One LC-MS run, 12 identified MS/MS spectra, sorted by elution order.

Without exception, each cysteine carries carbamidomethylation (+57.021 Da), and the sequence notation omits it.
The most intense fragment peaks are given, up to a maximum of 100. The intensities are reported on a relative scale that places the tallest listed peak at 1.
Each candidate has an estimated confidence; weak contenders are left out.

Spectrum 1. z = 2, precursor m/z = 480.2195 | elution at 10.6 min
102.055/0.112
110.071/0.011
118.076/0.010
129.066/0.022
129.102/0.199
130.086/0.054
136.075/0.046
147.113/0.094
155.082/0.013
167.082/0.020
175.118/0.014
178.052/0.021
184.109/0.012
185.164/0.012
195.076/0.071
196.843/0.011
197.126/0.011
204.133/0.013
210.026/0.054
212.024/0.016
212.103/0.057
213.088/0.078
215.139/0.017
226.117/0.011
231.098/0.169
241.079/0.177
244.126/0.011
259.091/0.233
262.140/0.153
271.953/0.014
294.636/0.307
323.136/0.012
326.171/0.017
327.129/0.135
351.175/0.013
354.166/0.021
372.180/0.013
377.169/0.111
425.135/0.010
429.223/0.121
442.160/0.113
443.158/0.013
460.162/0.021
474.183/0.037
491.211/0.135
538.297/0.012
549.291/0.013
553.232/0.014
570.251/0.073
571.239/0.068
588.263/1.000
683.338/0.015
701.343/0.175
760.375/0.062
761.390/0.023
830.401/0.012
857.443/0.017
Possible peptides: {"EELPNDDK": 0.99}
Elemental formula: C39H62N10O18
Mass error: +0.1 ppm
Order not shown by the fragments: none
Annotated peaks: {"102.055": "a1", "129.102": "y1-H2O", "130.086": "y1-NH3", "147.113": "y1", "184.109": "internal PN-CO", "212.103": "internal PN", "231.098": "a2", "241.079": "b2-H2O", "244.126": "y2-H2O", "259.091": "b2", "262.140": "y2", "294.636": "y5^2", "327.129": "internal PND", "351.175": "y6^2", "354.166": "b3-H2O", "372.180": "b3", "377.169": "y3", "442.160": "internal PNDD", "474.183": "y4-NH3", "491.211": "y4", "570.251": "y5-H2O", "571.239": "y5-NH3", "588.263": "y5", "683.338": "y6-H2O", "701.343": "y6", "830.401": "y7"}

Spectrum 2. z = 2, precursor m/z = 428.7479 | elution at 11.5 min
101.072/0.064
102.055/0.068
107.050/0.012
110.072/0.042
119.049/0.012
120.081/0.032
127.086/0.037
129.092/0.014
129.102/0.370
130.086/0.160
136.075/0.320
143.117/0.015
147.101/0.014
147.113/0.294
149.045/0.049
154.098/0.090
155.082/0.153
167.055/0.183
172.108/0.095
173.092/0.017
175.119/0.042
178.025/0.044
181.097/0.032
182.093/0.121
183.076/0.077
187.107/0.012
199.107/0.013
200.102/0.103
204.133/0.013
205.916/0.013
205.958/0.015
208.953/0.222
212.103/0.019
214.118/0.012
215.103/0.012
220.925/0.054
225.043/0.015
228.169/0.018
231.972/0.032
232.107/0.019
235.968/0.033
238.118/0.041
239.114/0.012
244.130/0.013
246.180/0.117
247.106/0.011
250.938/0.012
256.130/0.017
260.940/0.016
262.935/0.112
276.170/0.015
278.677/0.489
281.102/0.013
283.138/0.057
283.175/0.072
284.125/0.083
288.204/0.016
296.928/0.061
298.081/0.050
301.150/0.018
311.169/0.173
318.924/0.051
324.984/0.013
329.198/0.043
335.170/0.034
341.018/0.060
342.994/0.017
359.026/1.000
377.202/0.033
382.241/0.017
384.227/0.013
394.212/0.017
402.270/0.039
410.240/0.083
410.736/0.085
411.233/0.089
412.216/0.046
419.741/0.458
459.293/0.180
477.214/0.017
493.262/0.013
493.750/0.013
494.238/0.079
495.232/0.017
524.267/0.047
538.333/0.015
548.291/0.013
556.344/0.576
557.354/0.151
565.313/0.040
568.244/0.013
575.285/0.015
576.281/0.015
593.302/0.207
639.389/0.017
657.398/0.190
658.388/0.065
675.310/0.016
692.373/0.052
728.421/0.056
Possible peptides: {"QATPGGVVK": 0.99}
Elemental formula: C37H65N11O12
Mass error: -0.2 ppm
Order not shown by the fragments: G6-V7
Annotated peaks: {"101.072": "a1", "127.086": "internal PG-CO", "129.102": "y1-H2O", "130.086": "y1-NH3", "147.113": "y1", "155.082": "internal PG", "172.108": "a2", "173.092": "internal AT", "181.097": "internal TP-H2O", "182.093": "b2-H2O", "183.076": "b2-NH3", "199.107": "internal TP", "200.102": "b2", "212.103": "internal PGG", "214.118": "internal GGV", "228.169": "y2-H2O", "238.118": "internal TPG-H2O", "246.180": "y2", "256.130": "internal TPG", "278.677": "y6^2", "283.138": "b3-H2O", "284.125": "b3-NH3", "301.150": "b3", "311.169": "internal PGGV", "329.198": "y7^2", "402.270": "y4", "410.240": "internal PGGVV", "419.741": "parent-H2O^2", "459.293": "y5", "494.238": "b6-H2O", "556.344": "y6", "593.302": "b7-H2O", "639.389": "y7-H2O", "657.398": "y7", "692.373": "b8-H2O", "728.421": "y8"}

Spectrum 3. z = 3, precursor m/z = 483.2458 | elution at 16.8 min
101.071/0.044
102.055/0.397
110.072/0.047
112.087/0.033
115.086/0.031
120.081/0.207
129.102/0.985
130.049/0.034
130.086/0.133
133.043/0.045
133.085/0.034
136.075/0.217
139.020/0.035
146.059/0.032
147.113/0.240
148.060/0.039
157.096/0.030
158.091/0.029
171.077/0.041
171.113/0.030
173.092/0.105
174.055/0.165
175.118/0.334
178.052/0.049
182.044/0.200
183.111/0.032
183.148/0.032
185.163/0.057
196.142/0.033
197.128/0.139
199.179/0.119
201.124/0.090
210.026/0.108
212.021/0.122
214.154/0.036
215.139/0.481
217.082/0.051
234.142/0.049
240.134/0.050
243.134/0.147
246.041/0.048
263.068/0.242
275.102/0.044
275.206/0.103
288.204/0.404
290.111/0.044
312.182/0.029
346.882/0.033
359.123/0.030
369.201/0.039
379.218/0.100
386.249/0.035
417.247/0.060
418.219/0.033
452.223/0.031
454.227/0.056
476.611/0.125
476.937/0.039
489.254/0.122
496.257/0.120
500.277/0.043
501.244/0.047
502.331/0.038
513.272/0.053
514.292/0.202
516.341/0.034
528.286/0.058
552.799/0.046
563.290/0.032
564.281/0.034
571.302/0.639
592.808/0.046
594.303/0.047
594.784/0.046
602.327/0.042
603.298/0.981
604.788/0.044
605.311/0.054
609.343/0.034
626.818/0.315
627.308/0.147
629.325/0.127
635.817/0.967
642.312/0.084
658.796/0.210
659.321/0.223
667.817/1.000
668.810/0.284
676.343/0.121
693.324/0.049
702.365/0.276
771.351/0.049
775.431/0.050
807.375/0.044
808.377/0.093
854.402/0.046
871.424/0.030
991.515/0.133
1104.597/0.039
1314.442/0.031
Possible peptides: {"IENRIEEM[+15.9949]EIR": 0.99}
Elemental formula: C59H102N18O22S
Mass error: +1.3 ppm
Order not shown by the fragments: N3-R4, I5-E6
Annotated peaks: {"102.055": "immonium E", "112.087": "immonium R-NH3", "158.091": "y1-NH3", "175.118": "y1", "215.139": "a2", "243.134": "b2", "288.204": "y2", "369.201": "b6-H2O^2", "417.247": "y3", "496.257": "b4-NH3", "513.272": "b4", "564.281": "y4", "571.302": "y9-CH4SO^2", "594.303": "y9-H2O^2", "594.784": "y9-NH3^2", "603.298": "y9^2", "609.343": "b5-NH3", "629.325": "y5-CH4SO", "659.321": "y10-NH3^2", "667.817": "y10^2", "693.324": "y5"}

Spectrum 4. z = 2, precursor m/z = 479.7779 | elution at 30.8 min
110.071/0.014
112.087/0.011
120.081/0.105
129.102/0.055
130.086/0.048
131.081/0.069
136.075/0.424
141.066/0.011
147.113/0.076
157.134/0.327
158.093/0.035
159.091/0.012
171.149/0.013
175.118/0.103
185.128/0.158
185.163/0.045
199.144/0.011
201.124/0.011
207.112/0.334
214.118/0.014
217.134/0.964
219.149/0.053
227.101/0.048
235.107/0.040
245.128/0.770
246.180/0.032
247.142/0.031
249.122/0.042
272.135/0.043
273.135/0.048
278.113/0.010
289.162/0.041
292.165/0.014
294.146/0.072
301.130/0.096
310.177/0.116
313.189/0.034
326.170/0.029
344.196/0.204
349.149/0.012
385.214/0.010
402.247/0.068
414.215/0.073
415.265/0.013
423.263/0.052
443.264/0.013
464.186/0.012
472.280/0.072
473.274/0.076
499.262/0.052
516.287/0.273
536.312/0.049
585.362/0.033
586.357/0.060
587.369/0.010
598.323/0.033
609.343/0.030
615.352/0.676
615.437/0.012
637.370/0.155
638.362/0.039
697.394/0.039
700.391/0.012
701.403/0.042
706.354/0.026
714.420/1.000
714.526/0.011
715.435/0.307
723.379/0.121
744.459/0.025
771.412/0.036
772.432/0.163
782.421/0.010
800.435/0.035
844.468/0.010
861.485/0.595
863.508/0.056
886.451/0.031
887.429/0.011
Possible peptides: {"PFVVNINR": 0.90}
Elemental formula: C44H71N13O11
Mass error: +1.7 ppm
Order not shown by the fragments: none
Annotated peaks: {"112.087": "immonium R-NH3", "120.081": "immonium F", "158.093": "y1-NH3", "171.149": "internal VV-CO", "175.118": "y1", "199.144": "internal VV", "214.118": "internal VN", "217.134": "a2", "219.149": "internal FV-CO", "245.128": "b2", "247.142": "internal FV", "272.135": "y2-NH3", "289.162": "y2", "313.189": "internal VVN", "344.196": "b3", "385.214": "y3-NH3", "402.247": "y3", "443.264": "b4", "499.262": "y4-NH3", "516.287": "y4", "598.323": "y5-NH3", "615.352": "y5", "697.394": "y6-NH3", "714.420": "y6", "844.468": "y7-NH3", "861.485": "y7"}

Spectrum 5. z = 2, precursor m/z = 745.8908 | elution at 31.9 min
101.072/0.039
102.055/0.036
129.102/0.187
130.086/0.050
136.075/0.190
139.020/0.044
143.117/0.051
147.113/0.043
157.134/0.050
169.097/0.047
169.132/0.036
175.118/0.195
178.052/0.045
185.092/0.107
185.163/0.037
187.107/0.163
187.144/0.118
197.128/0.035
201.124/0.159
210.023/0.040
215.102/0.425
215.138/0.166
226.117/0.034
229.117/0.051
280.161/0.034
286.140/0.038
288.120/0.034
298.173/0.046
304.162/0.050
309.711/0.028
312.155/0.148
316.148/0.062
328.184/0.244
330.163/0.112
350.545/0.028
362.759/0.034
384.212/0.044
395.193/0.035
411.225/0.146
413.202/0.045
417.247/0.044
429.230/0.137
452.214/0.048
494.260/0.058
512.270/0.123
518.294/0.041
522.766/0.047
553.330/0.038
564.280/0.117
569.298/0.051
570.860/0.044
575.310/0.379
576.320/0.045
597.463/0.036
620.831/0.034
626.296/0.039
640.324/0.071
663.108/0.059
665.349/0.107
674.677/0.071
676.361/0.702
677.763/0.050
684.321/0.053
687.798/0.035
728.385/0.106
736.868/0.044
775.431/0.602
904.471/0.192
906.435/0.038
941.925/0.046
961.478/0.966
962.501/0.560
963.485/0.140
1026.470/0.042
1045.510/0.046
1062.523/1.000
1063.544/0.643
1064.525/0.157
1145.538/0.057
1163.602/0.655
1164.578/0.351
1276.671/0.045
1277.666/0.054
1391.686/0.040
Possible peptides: {"VDLTTGEVTGTIER": 0.99}
Elemental formula: C62H107N17O25
Mass error: +3.1 ppm
Order not shown by the fragments: none
Annotated peaks: {"102.055": "immonium E", "175.118": "y1", "187.107": "a2", "187.144": "internal LT-CO", "197.128": "internal LT-H2O", "201.124": "internal VT", "215.102": "b2", "215.138": "internal LT", "229.117": "internal DL", "286.140": "internal GEV", "288.120": "internal TGE", "304.162": "y2", "312.155": "internal DLT-H2O", "328.184": "b3", "330.163": "internal DLT", "411.225": "b4-H2O", "417.247": "y3", "429.230": "b4", "512.270": "b5-H2O", "518.294": "y4", "522.766": "y10-H2O^2", "569.298": "b6-H2O", "575.310": "y5", "676.361": "y6", "775.431": "y7", "904.471": "y8", "961.478": "y9", "1045.510": "y10-NH3", "1062.523": "y10", "1163.602": "y11", "1276.671": "y12", "1277.666": "y12 iso1", "1391.686": "y13"}

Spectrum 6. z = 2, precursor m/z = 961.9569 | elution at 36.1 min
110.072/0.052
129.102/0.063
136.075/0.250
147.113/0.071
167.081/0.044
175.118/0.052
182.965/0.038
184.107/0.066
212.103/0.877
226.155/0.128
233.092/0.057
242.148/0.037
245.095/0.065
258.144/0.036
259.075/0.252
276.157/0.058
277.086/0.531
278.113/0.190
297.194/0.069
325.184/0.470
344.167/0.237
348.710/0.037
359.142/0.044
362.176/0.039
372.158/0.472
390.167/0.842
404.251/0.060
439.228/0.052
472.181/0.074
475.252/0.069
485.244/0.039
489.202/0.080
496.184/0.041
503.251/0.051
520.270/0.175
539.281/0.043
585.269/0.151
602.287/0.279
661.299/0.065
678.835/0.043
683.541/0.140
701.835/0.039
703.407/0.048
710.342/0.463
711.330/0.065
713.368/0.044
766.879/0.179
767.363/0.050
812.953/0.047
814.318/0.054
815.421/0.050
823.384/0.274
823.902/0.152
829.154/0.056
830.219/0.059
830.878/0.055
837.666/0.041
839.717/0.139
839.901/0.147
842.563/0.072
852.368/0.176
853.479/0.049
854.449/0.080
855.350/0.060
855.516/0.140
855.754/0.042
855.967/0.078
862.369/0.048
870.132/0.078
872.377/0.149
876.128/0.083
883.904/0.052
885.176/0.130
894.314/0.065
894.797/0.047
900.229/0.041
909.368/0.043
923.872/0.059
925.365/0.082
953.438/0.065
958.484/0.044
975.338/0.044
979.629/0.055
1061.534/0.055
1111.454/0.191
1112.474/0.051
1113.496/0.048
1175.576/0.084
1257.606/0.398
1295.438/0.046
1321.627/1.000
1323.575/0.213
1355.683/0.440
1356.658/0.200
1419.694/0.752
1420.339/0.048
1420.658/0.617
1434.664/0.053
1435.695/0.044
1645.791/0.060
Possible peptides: {"YNPNLPLSVCM[+15.9949]ENVEK": 0.95}
Elemental formula: C82H131N21O28S2
Mass error: +4.1 ppm
Order not shown by the fragments: Y1-N2, P3-N4, P6-L7, S8-V9, C10-E12, N13-V14
Annotated peaks: {"129.102": "y1-H2O", "136.075": "immonium Y", "147.113": "y1", "258.144": "y2-H2O", "276.157": "y2", "278.113": "b2", "325.184": "internal PNL", "439.228": "internal NPNL", "472.181": "b4-NH3", "489.202": "b4", "585.269": "b5-NH3", "602.287": "b5", "661.299": "y11^2", "823.384": "y14^2", "925.365": "y7", "953.438": "parent-NH3^2", "1111.454": "y9", "1257.606": "y11-CH4SO", "1321.627": "y11", "1434.664": "b12", "1645.791": "y14"}

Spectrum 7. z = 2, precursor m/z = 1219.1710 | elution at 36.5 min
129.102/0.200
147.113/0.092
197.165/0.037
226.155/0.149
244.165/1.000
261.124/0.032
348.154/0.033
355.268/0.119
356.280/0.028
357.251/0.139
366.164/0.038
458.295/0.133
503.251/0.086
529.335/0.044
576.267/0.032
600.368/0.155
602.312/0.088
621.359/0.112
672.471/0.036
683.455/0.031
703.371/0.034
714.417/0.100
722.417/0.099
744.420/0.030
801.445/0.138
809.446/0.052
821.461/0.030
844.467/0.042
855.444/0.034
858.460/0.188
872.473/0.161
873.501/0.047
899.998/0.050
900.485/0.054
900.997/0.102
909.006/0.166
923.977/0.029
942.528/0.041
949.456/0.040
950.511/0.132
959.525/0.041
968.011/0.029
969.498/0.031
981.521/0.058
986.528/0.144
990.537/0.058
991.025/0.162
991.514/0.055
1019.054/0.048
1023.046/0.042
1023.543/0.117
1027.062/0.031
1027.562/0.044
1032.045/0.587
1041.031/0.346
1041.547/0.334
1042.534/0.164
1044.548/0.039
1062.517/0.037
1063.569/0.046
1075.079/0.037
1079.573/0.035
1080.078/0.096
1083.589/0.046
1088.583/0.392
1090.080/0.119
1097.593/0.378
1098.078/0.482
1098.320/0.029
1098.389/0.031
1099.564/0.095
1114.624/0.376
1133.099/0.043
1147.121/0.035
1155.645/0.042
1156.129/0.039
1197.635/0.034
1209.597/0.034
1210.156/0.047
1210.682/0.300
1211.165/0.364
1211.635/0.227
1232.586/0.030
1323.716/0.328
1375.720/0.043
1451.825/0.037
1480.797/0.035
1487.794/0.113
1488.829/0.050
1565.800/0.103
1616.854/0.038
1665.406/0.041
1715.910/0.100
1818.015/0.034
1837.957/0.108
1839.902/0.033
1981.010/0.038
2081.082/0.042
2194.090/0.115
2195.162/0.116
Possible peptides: {"KLISSANSANKPYIEVTYTIPK": 0.99}
Elemental formula: C111H181N27O34
Mass error: +0.4 ppm
Order not shown by the fragments: K1-I3, P12-I14
Annotated peaks: {"129.102": "y1-H2O", "147.113": "y1", "226.155": "y2-H2O", "244.165": "y2", "261.124": "internal PY", "348.154": "internal TYT-H2O", "355.268": "b3", "357.251": "y3", "366.164": "internal TYT", "458.295": "y4", "503.251": "internal PYIE", "529.335": "b5", "600.368": "b6", "621.359": "y5", "714.417": "b7", "722.417": "y6", "744.420": "b14^2", "801.445": "b8", "821.461": "y7", "855.444": "b9-NH3", "858.460": "b16^2", "872.473": "b9", "899.998": "b17-H2O^2", "900.485": "b17-NH3^2", "909.006": "b17^2", "950.511": "y8", "969.498": "b10-NH3", "981.521": "b18-H2O^2", "986.528": "b10", "990.537": "b18^2", "1032.045": "b19-H2O^2", "1041.031": "b19^2", "1088.583": "b20-H2O^2", "1090.080": "y20-NH3^2", "1097.593": "b20^2", "1114.624": "b11", "1210.156": "parent-H2O^2", "1323.716": "y11", "1451.825": "y12", "1487.794": "b14", "1616.854": "b15", "1715.910": "b16", "1837.957": "y16", "2081.082": "b19"}

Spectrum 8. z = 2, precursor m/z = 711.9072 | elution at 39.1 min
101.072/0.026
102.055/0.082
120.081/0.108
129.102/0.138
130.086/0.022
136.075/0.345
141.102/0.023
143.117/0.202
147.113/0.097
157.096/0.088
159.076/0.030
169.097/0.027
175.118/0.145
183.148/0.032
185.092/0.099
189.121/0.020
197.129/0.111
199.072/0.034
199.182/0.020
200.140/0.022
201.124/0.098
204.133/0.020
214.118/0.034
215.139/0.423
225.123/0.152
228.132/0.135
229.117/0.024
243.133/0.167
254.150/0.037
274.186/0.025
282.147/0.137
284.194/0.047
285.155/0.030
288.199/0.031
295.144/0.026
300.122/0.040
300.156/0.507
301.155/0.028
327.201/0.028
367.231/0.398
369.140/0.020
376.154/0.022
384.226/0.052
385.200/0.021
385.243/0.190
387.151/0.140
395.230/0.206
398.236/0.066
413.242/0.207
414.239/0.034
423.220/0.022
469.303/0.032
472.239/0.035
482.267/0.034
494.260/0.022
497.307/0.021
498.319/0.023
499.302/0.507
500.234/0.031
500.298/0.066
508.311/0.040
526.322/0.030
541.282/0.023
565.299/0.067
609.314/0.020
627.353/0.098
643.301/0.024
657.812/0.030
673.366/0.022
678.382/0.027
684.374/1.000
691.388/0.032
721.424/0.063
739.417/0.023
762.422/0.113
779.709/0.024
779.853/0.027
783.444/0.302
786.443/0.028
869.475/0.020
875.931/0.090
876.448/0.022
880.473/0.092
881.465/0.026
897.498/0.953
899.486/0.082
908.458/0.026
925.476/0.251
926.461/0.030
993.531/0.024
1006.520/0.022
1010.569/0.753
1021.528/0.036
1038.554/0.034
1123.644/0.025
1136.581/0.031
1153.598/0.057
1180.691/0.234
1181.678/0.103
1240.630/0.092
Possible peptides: {"EIGIINVGQPGAVR": 0.99}
Elemental formula: C62H107N19O19
Mass error: +0.6 ppm
Order not shown by the fragments: E1-I2, P10-A12
Annotated peaks: {"101.072": "immonium Q", "102.055": "a1", "129.102": "internal VG-CO", "157.096": "internal VG", "175.118": "y1", "200.140": "internal IN-CO", "214.118": "internal NV", "215.139": "a2", "225.123": "b2-H2O", "228.132": "internal IN", "243.133": "b2", "274.186": "y2", "282.147": "b3-H2O", "284.194": "internal IGI", "285.155": "internal VGQ", "300.156": "b3", "327.201": "internal INV", "384.226": "internal INVG", "385.243": "a4", "395.230": "b4-H2O", "398.236": "internal GIIN", "413.242": "b4", "482.267": "y5-NH3", "499.302": "y5", "508.311": "b5-H2O", "526.322": "b5", "627.353": "y6", "684.374": "y7", "721.424": "b7-H2O", "783.444": "y8", "880.473": "y9-NH3", "897.498": "y9", "993.531": "y10-NH3", "1010.569": "y10", "1123.644": "y11", "1180.691": "y12"}
Likely interfering peptide: SPSDIYAQQFLR [z=2] - b2 185.092, b4 387.151, b5 500.234, y5 691.388, y6 762.422, y9 1153.598, y10 1240.630

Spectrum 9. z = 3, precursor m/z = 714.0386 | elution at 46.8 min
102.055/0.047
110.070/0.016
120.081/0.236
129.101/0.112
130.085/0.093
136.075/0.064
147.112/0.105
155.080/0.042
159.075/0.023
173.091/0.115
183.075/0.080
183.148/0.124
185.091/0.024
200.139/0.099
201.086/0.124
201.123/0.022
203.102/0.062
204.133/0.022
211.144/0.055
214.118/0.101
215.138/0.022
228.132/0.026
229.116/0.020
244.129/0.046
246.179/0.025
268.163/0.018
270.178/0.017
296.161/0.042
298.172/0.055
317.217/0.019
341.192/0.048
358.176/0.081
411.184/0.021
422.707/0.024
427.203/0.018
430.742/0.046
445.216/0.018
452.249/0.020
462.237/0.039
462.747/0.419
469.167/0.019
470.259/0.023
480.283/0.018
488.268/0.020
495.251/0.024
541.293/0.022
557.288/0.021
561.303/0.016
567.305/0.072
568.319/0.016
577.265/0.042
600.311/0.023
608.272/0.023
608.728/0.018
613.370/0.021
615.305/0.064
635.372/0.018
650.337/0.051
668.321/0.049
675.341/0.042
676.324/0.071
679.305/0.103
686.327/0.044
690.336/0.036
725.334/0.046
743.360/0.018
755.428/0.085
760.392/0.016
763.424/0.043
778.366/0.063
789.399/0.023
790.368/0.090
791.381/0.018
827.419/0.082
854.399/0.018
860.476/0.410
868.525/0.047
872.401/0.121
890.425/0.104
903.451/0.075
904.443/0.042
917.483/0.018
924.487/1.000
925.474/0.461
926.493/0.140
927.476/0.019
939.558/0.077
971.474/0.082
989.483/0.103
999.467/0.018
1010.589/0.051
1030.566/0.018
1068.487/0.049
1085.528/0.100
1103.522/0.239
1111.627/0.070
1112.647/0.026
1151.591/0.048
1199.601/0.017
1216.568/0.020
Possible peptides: {"EALDKEGFVNIPIM[+15.9949]SYAVK": 0.99}
Elemental formula: C97H154N22O30S
Mass error: +0.8 ppm
Order not shown by the fragments: E1-A2, L3-K5, I13-M14
Annotated peaks: {"102.055": "a1", "120.081": "immonium F", "129.101": "y1-H2O", "130.085": "y1-NH3", "136.075": "immonium Y", "147.112": "y1", "173.091": "a2", "183.075": "b2-H2O", "183.148": "internal IP-CO", "200.139": "internal NI-CO", "201.086": "b2", "201.123": "internal LD-CO", "211.144": "internal IP", "214.118": "internal VN", "228.132": "internal NI", "229.116": "internal LD", "244.129": "internal DK", "246.179": "y2", "296.161": "b3-H2O", "317.217": "y3", "358.176": "internal PIM[+15.9949]", "411.184": "b4-H2O", "430.742": "y8-CH4SO^2", "462.747": "y8^2", "480.283": "y4", "495.251": "b9^2", "557.288": "b5", "567.305": "y5", "600.311": "b11-NH3^2", "608.272": "internal PIM[+15.9949]SY", "668.321": "b6-H2O", "679.305": "internal PIM[+15.9949]SYA", "686.327": "b6", "725.334": "b7-H2O", "743.360": "b7", "763.424": "y7-CH4SO", "827.419": "y7", "860.476": "y8-CH4SO", "872.401": "b8-H2O", "890.425": "b8", "903.451": "b16-H2O^2", "924.487": "y8", "971.474": "b9-H2O", "989.483": "b9", "1085.528": "b10-H2O", "1103.522": "b10", "1151.591": "y10", "1199.601": "b11-NH3"}

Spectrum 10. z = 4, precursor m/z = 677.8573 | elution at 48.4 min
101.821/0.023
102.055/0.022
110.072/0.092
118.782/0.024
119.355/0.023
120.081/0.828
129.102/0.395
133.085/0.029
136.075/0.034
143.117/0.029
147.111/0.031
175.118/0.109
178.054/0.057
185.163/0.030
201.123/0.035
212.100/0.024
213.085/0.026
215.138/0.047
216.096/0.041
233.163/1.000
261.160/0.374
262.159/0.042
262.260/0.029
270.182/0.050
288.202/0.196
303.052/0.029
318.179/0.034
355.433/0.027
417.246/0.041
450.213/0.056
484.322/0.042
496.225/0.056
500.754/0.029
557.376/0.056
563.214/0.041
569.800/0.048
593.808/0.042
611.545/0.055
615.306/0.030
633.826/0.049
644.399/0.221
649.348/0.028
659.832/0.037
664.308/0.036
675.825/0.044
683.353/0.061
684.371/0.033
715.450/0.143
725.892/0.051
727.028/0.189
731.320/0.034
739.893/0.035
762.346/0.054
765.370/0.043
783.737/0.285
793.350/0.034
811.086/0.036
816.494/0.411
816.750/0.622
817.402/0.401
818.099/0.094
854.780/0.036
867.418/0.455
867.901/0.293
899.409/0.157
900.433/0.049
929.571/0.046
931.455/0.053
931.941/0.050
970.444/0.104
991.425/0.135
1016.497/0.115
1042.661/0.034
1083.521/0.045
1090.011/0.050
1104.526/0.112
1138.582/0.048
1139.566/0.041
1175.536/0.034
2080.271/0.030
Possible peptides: {"FIVGLFGLKPASEHELAHSEEELR": 0.90}
Elemental formula: C123H190N32O37
Mass error: +1.2 ppm
Order not shown by the fragments: F1-I2, G7-L8, P10-L16, H18-E22
Annotated peaks: {"102.055": "immonium E", "110.072": "immonium H", "120.081": "immonium F", "175.118": "y1", "233.163": "a2", "261.160": "b2", "270.182": "internal IVG", "288.202": "y2", "318.179": "internal GLF", "417.246": "b4", "450.213": "y7^2", "727.028": "y19^3", "731.320": "y12-NH3^2", "783.737": "y21^3", "816.750": "y22^3", "867.418": "y15^2", "899.409": "y7", "931.455": "y16^2", "970.444": "y8", "1016.497": "y18^2"}

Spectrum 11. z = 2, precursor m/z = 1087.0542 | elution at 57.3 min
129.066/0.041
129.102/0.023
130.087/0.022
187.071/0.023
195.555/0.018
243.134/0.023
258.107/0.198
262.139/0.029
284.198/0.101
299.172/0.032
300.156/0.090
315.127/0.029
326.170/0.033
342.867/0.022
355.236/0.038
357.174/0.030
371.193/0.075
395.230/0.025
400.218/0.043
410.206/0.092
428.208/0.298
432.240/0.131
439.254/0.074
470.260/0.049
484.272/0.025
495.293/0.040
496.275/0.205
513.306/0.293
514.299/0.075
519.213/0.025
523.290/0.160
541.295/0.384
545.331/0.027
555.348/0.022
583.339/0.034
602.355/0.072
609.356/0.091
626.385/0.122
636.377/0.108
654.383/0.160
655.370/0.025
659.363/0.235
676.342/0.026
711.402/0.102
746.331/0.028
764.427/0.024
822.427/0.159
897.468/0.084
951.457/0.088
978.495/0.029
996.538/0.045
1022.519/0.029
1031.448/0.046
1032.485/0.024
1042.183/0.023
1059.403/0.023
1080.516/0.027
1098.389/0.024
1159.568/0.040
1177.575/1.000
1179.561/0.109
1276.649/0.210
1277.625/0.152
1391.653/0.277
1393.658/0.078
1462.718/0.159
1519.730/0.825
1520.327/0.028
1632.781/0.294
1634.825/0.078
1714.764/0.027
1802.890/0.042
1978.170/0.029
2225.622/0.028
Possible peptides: {"AGELGLLGADVPEEYGGLGLDK": 0.99}
Elemental formula: C96H153N23O34
Mass error: -0.5 ppm
Order not shown by the fragments: A1-G2, G19-L20, D21-K22
Annotated peaks: {"129.066": "b2", "129.102": "y1-H2O", "130.087": "y1-NH3", "187.071": "internal GE", "243.134": "internal EL", "258.107": "b3", "262.139": "y2", "284.198": "internal LGL", "300.156": "internal GEL", "326.170": "internal VPE", "355.236": "internal LLGA", "357.174": "internal GELG", "371.193": "b4", "400.218": "a5", "410.206": "b5-H2O", "428.208": "b5", "432.240": "y4", "513.306": "a6", "523.290": "b6-H2O", "541.295": "b6", "545.331": "y5", "602.355": "y6", "626.385": "a7", "636.377": "b7-H2O", "654.383": "b7", "659.363": "y7", "711.402": "b8", "764.427": "b9-H2O", "822.427": "y8", "897.468": "b10", "996.538": "b11", "1080.516": "y10", "1159.568": "y11-H2O", "1177.575": "y11", "1276.649": "y12", "1391.653": "y13", "1462.718": "y14", "1519.730": "y15", "1632.781": "y16", "1802.890": "y18"}

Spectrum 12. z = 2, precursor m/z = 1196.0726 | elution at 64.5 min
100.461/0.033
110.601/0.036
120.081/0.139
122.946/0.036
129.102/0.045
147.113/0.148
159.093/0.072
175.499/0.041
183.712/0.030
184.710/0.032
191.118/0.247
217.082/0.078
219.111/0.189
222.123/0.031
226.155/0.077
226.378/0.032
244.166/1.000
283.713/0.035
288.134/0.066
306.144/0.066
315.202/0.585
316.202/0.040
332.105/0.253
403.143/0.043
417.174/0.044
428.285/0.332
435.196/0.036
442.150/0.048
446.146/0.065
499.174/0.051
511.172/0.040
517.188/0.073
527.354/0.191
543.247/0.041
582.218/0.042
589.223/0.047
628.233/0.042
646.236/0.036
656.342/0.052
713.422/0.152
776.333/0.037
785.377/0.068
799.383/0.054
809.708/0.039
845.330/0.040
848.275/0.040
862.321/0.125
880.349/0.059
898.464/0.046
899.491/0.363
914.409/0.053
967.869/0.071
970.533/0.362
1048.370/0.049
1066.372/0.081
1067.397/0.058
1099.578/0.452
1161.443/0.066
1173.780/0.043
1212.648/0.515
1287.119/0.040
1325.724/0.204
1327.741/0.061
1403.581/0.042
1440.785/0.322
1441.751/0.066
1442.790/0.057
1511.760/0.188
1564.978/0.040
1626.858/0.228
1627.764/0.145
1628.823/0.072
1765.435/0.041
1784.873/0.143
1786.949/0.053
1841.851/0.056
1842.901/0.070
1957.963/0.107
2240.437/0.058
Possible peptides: {"AFSEDGGTDADILEAGEWVLAPK": 0.99}
Elemental formula: C106H159N25O38
Mass error: +1.2 ppm
Order not shown by the fragments: A1-F2, D5-G6, G7-T8, G16-E17
Annotated peaks: {"120.081": "immonium F", "129.102": "y1-H2O", "147.113": "y1", "159.093": "immonium W", "191.118": "a2", "217.082": "internal SE", "219.111": "b2", "226.155": "y2-H2O", "244.166": "y2", "288.134": "b3-H2O", "306.144": "b3", "315.202": "y3", "332.105": "internal SED", "403.143": "internal TDAD", "417.174": "b4-H2O", "428.285": "y4", "435.196": "b4", "527.354": "y5", "589.223": "b6-H2O", "646.236": "b7-H2O", "713.422": "y6", "862.321": "b9-H2O", "880.349": "b9", "899.491": "y8", "970.533": "y9", "1048.370": "b11-H2O", "1099.578": "y10", "1212.648": "y11", "1325.724": "y12", "1403.581": "b14-H2O", "1440.785": "y13", "1626.858": "y15", "1784.873": "y17"}

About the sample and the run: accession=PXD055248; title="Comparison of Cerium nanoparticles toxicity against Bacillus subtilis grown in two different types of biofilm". The sample derives from Bacillus subtilis. The study compares the proteome of Bacillus subtilis grown in two biofilm modes, pellicle biofilm and swarming, and the bacterial response to cerium oxide and SiO2 nanoparticles at high and low concentrations in each mode. Shotgun proteomics was used to find differences linked to growth mode, such as sporulation, and to nanoparticle exposure, such as iron homeostasis. Experimental condition: strain: NCIB3610. Digestion was done with trypsin. MS used: Q Exactive.